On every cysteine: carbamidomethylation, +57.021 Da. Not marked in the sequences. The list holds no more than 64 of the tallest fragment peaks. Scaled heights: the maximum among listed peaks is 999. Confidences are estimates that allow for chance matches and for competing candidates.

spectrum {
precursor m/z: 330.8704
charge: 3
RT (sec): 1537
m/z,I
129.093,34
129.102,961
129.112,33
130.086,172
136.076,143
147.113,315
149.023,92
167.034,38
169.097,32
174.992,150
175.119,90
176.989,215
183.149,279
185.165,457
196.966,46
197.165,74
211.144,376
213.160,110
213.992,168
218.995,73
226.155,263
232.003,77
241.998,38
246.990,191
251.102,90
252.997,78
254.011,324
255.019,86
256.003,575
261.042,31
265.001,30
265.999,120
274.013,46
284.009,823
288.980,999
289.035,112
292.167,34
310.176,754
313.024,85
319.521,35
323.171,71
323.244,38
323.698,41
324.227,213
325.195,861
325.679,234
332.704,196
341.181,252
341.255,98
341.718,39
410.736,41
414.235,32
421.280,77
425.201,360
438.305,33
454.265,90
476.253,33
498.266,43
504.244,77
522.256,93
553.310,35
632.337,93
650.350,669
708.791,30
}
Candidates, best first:
  KVIPKDYK (confidence 99%)
Modified residues: none
Calculated monoisotopic mass: 989.5910 Da
Matched intensity: 49%
Neutral mass: 989.589 Da
Order not shown by the fragments: K1-I3
Peaks accounted for: [(129.102, "y(1)-H2O"), (130.086, "y(1)-NH3"), (136.076, "Imm-Y"), (147.113, "y(1)"), (211.144, "b(2)-NH3"), (292.167, "y(2)-H2O"), (310.176, "y(2)"), (323.244, "b(3)-H2O"), (324.227, "b(3)-NH3"), (325.195, "precursor-NH3^3+"), (325.679, "y(5)^2+"), (332.704, "b(6)-NH3^2+"), (341.181, "internal PKD"), (341.255, "b(3)"), (414.235, "b(7)-NH3^2+"), (421.280, "b(4)-NH3"), (425.201, "y(3)"), (438.305, "b(4)"), (454.265, "internal IPKD"), (504.244, "internal PKDY"), (632.337, "y(5)-H2O"), (650.350, "y(5)")]

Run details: Sampled organism(s): Homo sapiens. Proteolysis was carried out with trypsin. Fragmentation technique: HCD.